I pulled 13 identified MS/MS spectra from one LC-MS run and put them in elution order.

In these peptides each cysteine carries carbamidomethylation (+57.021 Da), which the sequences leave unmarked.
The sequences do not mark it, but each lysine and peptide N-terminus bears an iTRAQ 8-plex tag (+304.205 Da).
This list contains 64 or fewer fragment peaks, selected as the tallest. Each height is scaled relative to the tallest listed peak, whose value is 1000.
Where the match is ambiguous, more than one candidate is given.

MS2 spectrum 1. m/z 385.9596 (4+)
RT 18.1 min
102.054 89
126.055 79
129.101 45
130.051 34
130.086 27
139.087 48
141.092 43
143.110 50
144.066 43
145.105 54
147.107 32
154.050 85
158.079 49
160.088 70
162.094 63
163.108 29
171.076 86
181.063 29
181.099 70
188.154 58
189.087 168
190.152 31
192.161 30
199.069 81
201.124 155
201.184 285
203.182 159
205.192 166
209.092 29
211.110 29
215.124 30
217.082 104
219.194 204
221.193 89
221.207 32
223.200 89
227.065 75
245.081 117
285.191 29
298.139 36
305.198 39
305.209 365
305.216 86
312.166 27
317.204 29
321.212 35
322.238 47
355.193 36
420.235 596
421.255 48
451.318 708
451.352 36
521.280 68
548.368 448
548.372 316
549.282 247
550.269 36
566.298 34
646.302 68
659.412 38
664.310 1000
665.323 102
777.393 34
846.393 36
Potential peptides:
1. DEDISEPK | secure, 99%
Theoretical neutral mass: 1539.8242 Da
Protein match: DSBA-like thioredoxin domain-containing protein (GSTK1, A0ABI7Y9V5)
Residues: 129-136
Observed mass: 1539.809 Da
Annotated peaks:
b3	664.31
y1	451.32
b1	420.24
y2	548.37
b2	549.28
int(SE-CO)	189.09
int(IS)	201.12
int(SE)	217.08
imm. E	102.05
int(SE-H2O)	199.07
b3-H2O	646.30
b4	777.39

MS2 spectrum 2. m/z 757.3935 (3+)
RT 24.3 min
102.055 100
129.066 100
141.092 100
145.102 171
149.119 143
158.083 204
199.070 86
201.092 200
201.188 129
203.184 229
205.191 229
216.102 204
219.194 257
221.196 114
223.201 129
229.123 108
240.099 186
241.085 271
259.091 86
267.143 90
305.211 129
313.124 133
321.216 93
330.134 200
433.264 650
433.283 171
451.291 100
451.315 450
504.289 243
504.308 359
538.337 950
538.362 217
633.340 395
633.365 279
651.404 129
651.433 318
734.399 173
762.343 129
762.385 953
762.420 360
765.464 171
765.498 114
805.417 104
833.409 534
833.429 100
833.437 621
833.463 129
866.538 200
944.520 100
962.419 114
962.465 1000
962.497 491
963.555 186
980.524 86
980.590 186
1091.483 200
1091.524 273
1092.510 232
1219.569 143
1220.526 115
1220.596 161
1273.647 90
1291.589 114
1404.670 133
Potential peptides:
1. QAEEAEEQANTNLSK | secure, 99%
Theoretical neutral mass: 2269.1647 Da
Observed mass: 2269.159 Da
Annotated peaks:
b6	962.47
b4	762.39
b1	433.26
y1	451.32
b3	633.34
b2	504.31
y3	651.43
b7	1091.52
y5	866.54
y6-NH3	963.56
a4	734.40
y4	765.46
b8	1219.57
b10	1404.67
whole tag	305.21
imm. E	102.06
b5	833.43

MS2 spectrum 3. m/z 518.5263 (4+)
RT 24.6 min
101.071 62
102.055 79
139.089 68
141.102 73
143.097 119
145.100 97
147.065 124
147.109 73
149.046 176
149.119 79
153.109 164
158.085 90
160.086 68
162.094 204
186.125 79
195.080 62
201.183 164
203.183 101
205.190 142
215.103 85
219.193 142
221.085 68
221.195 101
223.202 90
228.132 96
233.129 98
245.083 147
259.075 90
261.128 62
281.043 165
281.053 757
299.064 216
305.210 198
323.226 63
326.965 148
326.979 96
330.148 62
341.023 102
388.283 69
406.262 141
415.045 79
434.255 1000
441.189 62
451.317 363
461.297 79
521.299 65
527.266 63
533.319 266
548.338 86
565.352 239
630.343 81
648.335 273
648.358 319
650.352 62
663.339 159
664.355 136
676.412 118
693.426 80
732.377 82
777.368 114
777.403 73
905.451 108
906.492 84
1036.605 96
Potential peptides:
1. EVDEQM(+15.99)LNVQNK | secure, 99%
Theoretical neutral mass: 2070.0877 Da
Observed mass: 2070.076 Da
Annotated peaks:
b1	434.26
y1	451.32
b3	648.36
b2	533.32
y2	565.35
whole tag	305.21
a1	406.26
b5	905.45
y2-NH3	548.34
b3-H2O	630.34
y3	693.43
imm. E	102.06
b4	777.40
imm. Q	101.07

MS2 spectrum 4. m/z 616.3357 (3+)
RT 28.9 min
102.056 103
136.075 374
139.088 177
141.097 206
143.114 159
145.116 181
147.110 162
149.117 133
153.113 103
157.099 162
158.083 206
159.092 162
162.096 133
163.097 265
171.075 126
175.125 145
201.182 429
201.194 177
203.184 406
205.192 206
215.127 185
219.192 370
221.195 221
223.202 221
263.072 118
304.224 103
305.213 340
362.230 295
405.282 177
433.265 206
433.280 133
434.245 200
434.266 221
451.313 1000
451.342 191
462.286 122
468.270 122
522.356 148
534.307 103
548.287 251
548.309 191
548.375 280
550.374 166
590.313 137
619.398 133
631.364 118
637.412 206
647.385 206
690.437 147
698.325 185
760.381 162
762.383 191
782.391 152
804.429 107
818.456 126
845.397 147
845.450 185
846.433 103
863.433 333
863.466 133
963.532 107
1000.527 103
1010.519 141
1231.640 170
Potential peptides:
1. ENVDTFEASVK | secure, 99%
Theoretical neutral mass: 1845.9934 Da
Protein match: Serine/threonine-protein kinase PRP4 homolog (PPIG, A0ABI8A5A9)
Residues: 692-702
Observed mass: 1845.985 Da
Annotated peaks:
y1	451.31
b5	863.43
b2	548.29
y3	637.41
b1	434.25
b4	762.38
y2	550.37
y4-H2O	690.44
y3-H2O	619.40
y7-H2O 2+	534.31

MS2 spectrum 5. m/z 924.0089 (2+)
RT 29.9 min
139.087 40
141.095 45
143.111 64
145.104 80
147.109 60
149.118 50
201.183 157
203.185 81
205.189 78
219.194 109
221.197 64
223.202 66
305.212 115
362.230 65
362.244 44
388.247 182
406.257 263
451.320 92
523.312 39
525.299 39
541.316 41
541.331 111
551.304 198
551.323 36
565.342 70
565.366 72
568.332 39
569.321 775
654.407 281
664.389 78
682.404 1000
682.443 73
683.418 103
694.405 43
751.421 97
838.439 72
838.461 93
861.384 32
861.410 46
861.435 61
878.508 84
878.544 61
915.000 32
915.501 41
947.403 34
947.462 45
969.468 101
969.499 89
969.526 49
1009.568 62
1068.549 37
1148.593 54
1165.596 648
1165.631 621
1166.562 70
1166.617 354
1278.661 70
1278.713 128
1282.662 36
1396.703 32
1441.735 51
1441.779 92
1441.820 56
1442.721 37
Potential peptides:
1. TYIPVMSGENK | secure, 99%
Theoretical neutral mass: 1846.0120 Da
Protein match: Titin (TTN, A0ABI8A553)
Residues: 16668-16678
Observed mass: 1846.003 Da
Annotated peaks:
b3	682.40
b2	569.32
y8	1165.63
a3	654.41
b1	406.26
b2-H2O	551.30
y9	1278.71
whole tag	305.21
a2	541.33
y4	751.42
y5	838.46
y1	451.32
y10	1441.78
y6	969.50
b3-H2O	664.39
y2	565.37
b6	1009.57
b5	878.54
y8-NH3	1148.59
y3	694.41
p-NH3 2+	915.50
y7	1068.55
b9	1282.66
p-H2O 2+	915.00
b10	1396.70

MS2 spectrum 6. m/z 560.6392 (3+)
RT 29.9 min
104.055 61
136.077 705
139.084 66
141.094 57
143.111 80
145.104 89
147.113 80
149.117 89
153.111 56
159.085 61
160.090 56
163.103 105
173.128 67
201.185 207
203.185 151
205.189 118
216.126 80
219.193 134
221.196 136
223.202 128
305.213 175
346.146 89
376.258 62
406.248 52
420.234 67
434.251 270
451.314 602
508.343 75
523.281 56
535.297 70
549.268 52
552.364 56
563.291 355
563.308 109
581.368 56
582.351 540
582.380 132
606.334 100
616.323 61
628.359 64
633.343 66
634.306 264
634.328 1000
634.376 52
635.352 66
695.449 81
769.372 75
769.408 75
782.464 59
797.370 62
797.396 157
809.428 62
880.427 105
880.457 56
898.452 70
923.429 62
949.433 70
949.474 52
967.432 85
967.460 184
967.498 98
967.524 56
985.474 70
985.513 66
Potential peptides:
1. EEAYTSIMK | secure, 99%
Theoretical neutral mass: 1678.9061 Da
Protein match: PROP1-like PPR domain-containing protein (LRPPRC, A0ABI7XU63)
Residues: 1328-1336
Observed mass: 1678.896 Da
Annotated peaks:
b3	634.33
imm. Y	136.08
y1	451.31
y2	582.35
b2	563.29
b1	434.25
b6-H2O	967.46
b4	797.40
b5-H2O	880.43
a3	606.33
y3	695.45
b6	985.47
a2	535.30
b5	898.45
imm. M	104.06
b3-H2O	616.32
y4	782.46

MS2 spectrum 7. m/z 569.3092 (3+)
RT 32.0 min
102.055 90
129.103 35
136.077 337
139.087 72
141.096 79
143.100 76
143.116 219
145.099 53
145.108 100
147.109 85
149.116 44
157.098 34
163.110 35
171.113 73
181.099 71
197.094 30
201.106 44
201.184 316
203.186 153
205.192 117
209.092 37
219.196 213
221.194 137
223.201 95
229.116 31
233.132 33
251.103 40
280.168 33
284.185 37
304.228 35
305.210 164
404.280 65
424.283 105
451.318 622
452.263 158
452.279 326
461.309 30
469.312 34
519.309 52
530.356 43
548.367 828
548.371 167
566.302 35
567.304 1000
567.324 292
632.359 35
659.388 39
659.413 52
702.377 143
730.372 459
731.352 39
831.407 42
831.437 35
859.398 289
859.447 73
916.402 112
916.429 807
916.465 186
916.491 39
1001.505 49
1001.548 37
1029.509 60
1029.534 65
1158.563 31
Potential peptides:
1. FDYEGLEPK | secure, 99%
Theoretical neutral mass: 1704.9184 Da
Protein match: Phosphoglucomutase 5 (PGM5, A0ABI7ZEQ0)
Residues: 433-441
Observed mass: 1704.906 Da
Annotated peaks:
b2	567.30
b5	916.43
y1	451.32
b3	730.37
imm. Y	136.08
b1	452.28
b4	859.40
int(GL-CO)	143.12
y2	548.37
whole tag	305.21
a3	702.38
a1	424.28
imm. E	102.06
int(GL)	171.11
b6	1029.51
y3-H2O	659.41
y2-H2O	530.36
b7	1158.56

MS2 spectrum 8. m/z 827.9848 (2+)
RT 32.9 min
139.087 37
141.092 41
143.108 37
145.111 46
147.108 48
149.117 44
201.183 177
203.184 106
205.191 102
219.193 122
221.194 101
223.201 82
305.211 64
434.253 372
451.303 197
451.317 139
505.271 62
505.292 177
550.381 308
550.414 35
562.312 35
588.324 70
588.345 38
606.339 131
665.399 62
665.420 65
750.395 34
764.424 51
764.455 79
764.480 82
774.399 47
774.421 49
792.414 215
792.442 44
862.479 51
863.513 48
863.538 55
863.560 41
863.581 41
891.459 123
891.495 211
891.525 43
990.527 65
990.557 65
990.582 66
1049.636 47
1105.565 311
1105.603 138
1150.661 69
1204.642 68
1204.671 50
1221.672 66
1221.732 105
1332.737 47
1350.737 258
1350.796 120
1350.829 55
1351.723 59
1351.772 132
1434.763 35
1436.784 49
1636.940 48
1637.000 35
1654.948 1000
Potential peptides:
1. EATWVVDVK | secure, 99%
Theoretical neutral mass: 1653.9551 Da
Protein match: Sterol carrier protein 2 (SCP2, A0ABI7ZBT2)
Residues: 486-494
Observed mass: 1653.955 Da
Annotated peaks:
p	1654.95
b1	434.25
b7	1105.57
y2	550.38
b4	792.41
b5	891.50
b2	505.29
y1	451.32
b3	606.34
y8	1221.73
y4	764.48
b3-H2O	588.32
y7	1150.66
b8	1204.64
y3	665.42
b6	990.56
whole tag	305.21
a4	764.42
y8-NH3	1204.67
b4-H2O	774.40
y6	1049.64
y5	863.56

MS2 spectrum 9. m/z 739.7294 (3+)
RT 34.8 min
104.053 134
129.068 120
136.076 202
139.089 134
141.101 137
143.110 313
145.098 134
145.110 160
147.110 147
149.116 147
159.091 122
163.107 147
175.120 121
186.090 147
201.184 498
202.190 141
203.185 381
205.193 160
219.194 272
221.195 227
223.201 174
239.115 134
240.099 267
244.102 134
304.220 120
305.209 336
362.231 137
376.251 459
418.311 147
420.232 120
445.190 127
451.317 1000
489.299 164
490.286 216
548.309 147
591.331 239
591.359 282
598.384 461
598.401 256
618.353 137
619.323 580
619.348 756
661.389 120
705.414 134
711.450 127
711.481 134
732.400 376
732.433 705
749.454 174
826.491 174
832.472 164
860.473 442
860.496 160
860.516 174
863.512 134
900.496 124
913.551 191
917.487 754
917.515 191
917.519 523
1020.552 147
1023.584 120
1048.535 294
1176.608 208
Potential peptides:
1. ANELQGMQQSDLFK | secure, 99%
Theoretical neutral mass: 2216.1721 Da
Protein match: Muscular LMNA interacting protein (MLIP, A0ABI7Y3B9)
Residues: 124-137
Observed mass: 2216.166 Da
Annotated peaks:
y1	451.32
b6	917.49
b4	732.43
y2	598.38
b1	376.25
b5	860.47
whole tag	305.21
b7	1048.54
a3	591.33
b2	490.29
b8	1176.61
y4	826.49
y3	711.48
imm. M	104.05
y6-H2O	1023.58

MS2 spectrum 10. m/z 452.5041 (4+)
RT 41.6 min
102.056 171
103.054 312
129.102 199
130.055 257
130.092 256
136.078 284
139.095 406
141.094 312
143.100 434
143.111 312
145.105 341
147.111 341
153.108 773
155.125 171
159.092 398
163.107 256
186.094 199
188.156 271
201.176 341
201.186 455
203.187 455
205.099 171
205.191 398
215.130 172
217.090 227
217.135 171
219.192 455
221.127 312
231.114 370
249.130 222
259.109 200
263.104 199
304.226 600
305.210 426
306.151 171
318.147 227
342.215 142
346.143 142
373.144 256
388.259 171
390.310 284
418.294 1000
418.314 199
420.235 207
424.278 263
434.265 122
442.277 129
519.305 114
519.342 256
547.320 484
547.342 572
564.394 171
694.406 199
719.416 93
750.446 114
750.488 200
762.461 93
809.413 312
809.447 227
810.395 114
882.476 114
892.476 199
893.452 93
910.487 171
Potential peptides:
1. IEFDTFGELK | secure, 99%
Theoretical neutral mass: 1806.0025 Da
Protein match: Fumarate hydratase, mitochondrial (FH, A0ABI7WHS5)
Residues: 74-83
Observed mass: 1805.987 Da
Annotated peaks:
b1	418.29
b2	547.34
a2	519.34
b4	809.45
b3	694.41
b5-H2O	892.48
imm. E	102.06
y2	564.39
b5	910.49

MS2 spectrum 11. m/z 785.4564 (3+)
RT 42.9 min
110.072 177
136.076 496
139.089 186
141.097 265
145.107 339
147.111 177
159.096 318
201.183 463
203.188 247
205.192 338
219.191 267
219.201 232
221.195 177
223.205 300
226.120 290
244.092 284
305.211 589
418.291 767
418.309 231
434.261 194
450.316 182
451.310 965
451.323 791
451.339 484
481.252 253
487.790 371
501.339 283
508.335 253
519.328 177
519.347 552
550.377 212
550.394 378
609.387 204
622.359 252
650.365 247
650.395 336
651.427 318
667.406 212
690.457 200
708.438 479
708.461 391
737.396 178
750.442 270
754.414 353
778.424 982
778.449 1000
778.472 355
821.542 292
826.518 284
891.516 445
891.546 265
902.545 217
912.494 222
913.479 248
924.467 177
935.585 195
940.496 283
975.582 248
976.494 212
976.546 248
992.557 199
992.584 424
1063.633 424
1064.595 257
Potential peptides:
1. LTMQITALNENLGTVK | secure, 99%
Theoretical neutral mass: 2353.3500 Da
Protein match: Early endosome antigen 1 (EEA1, A0ABI7XHW7)
Residues: 1246-1261
Observed mass: 2353.347 Da
Annotated peaks:
b4	778.45
y1	451.32
b1	418.29
b2	519.35
b5	891.52
b6	992.58
b7	1063.63
y4	708.46
y2	550.39
b3	650.40
y3	651.43
y5	821.54
b2-H2O	501.34
y4-H2O	690.46
y6	935.59

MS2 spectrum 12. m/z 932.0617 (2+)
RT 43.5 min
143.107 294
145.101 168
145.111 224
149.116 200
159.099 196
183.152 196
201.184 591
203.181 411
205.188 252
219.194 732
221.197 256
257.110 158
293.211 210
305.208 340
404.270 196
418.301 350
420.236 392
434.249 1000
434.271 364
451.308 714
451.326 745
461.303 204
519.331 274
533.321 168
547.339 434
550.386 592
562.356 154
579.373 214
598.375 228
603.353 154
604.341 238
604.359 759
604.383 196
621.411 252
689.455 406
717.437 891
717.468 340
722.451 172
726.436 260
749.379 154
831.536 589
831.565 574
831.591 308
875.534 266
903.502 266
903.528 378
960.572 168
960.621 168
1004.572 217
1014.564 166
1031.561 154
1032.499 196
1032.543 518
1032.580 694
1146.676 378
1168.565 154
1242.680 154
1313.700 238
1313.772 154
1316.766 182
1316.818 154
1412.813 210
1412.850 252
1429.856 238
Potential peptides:
1. ELGIWEPLAVK | secure, 99%
Theoretical neutral mass: 1862.1127 Da
Protein match: T-complex protein 1 subunit gamma (CCT3, A0ABI7XF76)
Residues: 492-502
Observed mass: 1862.109 Da
Annotated peaks:
b1	434.25
b4	717.44
b3	604.36
y1	451.33
b6	1032.58
y2	550.39
y5	831.57
b2	547.34
b5	903.53
y7	1146.68
y4-NH3	717.47
a5	875.53
y10-NH3	1412.85
y10	1429.86
a6	1004.57
b10	1412.81
y9	1316.77
y6	960.62
b6-H2O	1014.56
b8	1242.68

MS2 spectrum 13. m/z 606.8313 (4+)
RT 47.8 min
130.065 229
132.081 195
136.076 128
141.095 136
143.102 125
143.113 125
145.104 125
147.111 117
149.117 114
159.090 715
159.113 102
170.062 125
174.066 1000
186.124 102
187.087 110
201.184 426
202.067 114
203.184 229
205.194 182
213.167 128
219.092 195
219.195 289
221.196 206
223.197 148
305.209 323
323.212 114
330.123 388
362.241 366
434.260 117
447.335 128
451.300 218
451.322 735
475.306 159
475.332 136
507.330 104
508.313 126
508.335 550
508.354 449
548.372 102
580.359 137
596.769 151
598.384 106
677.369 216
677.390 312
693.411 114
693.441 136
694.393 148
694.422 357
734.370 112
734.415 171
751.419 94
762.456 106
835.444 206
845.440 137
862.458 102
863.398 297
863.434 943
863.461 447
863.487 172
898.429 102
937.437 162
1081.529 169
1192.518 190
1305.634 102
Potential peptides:
1. GLSDGEWQQVLNVWGK | probable, 90%
Theoretical neutral mass: 2423.3059 Da
Protein match: Myoglobin (MB, P68082)
Residues: 2-17
Observed mass: 2423.296 Da
Annotated peaks:
b6	863.43
y1	451.32
imm. W	159.09
y2	508.34
y3	694.42
whole tag	305.21
y3-NH3	677.39
b4	677.37
a6	835.44
b2	475.31
b6-H2O	845.44
b9	1305.63

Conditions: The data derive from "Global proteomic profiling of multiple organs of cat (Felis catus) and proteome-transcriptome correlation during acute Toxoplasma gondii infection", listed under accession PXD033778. The sample comes from Felis catus. Sample details: time: 7 days post-infection. enzyme=trypsin. The mass spectrometer was TripleTOF 5600.